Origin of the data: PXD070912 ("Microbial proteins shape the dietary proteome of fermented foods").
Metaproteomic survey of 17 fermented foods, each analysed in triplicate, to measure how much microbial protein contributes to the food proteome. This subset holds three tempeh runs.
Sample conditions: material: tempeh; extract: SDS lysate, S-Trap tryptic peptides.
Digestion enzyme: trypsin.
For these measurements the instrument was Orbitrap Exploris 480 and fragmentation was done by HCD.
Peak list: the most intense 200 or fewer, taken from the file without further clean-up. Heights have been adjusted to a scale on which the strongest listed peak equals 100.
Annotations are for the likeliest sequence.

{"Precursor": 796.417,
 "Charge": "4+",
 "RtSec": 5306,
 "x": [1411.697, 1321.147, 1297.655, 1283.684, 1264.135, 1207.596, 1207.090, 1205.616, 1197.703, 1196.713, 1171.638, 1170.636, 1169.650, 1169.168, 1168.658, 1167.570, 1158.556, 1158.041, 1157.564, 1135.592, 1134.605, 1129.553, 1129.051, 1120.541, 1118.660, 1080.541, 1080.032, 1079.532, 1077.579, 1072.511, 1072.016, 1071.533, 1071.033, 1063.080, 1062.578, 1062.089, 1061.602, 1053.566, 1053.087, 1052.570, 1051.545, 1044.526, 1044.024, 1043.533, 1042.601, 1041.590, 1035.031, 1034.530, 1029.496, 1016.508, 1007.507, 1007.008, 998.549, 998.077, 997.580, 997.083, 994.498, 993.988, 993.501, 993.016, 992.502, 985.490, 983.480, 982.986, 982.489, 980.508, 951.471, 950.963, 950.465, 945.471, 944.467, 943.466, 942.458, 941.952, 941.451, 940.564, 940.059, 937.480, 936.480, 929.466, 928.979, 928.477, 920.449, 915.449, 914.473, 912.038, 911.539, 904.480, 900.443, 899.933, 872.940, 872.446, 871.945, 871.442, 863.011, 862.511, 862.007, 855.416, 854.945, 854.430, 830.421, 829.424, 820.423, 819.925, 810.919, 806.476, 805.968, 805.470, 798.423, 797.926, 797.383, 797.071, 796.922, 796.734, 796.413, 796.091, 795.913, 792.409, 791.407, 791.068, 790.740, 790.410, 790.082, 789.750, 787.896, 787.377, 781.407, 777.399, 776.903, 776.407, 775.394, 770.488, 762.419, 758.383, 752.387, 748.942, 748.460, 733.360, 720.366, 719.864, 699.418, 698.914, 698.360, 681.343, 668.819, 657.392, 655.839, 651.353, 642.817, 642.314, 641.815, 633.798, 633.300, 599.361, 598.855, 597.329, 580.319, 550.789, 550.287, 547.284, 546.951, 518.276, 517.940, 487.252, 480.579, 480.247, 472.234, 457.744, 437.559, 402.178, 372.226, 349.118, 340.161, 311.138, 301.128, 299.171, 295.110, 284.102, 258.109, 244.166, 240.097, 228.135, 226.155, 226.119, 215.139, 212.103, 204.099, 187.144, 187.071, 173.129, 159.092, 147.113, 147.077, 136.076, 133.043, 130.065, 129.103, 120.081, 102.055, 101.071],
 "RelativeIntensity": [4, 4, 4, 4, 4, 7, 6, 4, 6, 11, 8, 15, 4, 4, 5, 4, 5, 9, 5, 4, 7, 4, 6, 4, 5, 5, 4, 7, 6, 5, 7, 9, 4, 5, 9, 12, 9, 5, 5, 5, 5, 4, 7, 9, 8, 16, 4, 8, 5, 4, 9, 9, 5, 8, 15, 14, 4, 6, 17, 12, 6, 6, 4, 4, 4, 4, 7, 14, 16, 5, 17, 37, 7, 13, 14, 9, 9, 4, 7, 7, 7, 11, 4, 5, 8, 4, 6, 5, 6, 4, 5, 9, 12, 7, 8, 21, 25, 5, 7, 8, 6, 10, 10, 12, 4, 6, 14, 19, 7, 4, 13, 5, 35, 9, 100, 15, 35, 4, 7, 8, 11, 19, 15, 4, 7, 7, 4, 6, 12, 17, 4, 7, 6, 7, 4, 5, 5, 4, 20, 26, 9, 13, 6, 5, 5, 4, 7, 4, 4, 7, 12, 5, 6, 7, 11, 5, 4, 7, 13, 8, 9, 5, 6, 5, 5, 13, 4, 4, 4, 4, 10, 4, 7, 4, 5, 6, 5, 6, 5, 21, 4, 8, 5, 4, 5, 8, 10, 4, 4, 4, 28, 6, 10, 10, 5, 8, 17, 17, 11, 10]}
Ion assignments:
| m/z | ion |
|---|---|
| 147.113 | y1 |
| 244.166 | y2 |
| 657.392 | y6 |
| 770.488 | y7 |
| 1041.590 | y10 |
| 1170.636 | y11 |
| 457.744 | b7^2 |
| 550.287 | b9^2 |
| 655.839 | b11^2 |
| 437.559 | b11^3 |
| 719.864 | b12^2 |
| 480.247 | b12^3 |
| 776.407 | b13^2 |
| 517.940 | b13^3 |
| 819.925 | b14^2 |
| 546.951 | b14^3 |
| 899.933 | b15^2 |
| 950.465 | b16^2 |
| 1007.008 | b17^2 |
| 1071.533 | b18^2 |
| 1129.051 | b19^2 |
| 1157.564 | b20^2 |
| 1207.090 | b21^2 |
| 980.508 | b26^3 |
| 129.103 | y1-H2O |
| 226.155 | y2-H2O |
| 928.477 | y17-NH3^2 |
| 985.490 | y18-NH3^2 |
| 810.919 | b14-H2O^2 |
| 941.451 | b16-H2O^2 |
| 1120.541 | b19-NH3^2 |
| 1411.697 | b25-H2O^2 |
| 796.413 | precursor^4 |
| 340.161 | int PNQ |
| 349.118 | int SC[Carbamidomethyl]T |
| 101.071 | immonium Q |
| 102.055 | immonium E |
| 120.081 | immonium F |
| 133.043 | immonium C(cam) |
| 480.579 | b12^3+i |
| 518.276 | b13^3+i |
| 547.284 | b14^3+i |
| 550.789 | b9^2+i |
| 720.366 | b12^2+i |
| 776.903 | b13^2+i |
| 777.399 | b13^2+2i |
| 820.423 | b14^2+i |
| 900.443 | b15^2+i |
| 928.979 | y17-NH3^2+i |
| 941.952 | b16-H2O^2+i |
| 942.458 | b16-H2O^2+2i |
| 950.963 | b16^2+i |
| 951.471 | b16^2+2i |
| 1007.507 | b17^2+i |
| 1042.601 | y10+i |
| 1129.553 | b19^2+i |
| 1171.638 | y11+i |
| 1207.596 | b21^2+i |
Assignment: RFRLPEDANPNQISC[Carbamidomethyl]TLEN[Deamidated]GVLNVTVPK
P(correct): 0.98
PTMs: carbamidomethylation on C15 and deamidation on N19; Elemental formula: C137H224N40O45S; Monoisotopic mass: 3181.6190 Da; Matched intensity: 36%; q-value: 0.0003; Precursor neutral mass: 3181.639 Da; Order taken from the database: R1-D7, A8-N9, P10-N11, N23-V26